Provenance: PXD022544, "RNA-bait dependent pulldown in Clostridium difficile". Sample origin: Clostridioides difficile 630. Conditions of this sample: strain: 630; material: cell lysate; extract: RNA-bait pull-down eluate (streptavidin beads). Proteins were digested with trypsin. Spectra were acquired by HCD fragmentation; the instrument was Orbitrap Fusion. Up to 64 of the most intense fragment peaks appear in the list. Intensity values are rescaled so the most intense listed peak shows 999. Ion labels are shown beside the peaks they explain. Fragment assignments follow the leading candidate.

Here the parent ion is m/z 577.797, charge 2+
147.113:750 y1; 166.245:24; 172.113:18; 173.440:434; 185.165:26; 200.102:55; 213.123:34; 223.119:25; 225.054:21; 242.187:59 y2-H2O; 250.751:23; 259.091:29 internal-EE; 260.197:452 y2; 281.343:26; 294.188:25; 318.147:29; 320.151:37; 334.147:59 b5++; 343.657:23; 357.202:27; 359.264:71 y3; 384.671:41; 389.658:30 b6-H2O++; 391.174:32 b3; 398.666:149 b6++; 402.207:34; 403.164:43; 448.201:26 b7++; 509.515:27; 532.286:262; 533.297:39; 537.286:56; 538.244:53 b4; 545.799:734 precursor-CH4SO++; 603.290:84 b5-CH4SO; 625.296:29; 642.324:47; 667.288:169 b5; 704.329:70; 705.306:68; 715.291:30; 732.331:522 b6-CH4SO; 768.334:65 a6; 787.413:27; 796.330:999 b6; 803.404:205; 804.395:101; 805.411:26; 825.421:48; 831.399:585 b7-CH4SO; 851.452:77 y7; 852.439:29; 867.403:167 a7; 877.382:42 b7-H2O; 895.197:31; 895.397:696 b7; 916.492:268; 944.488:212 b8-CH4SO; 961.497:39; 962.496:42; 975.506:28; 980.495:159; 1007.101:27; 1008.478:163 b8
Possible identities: {"M(ox)RSFEEVIK": "99%"}
Mods: oxidation on M1
Elemental formula: C50H83N13O16S
Protein: Phosphate butyryltransferase (ptb, Q18CK4)
Organism: Clostridioides difficile
Order taken from the database: M1-R2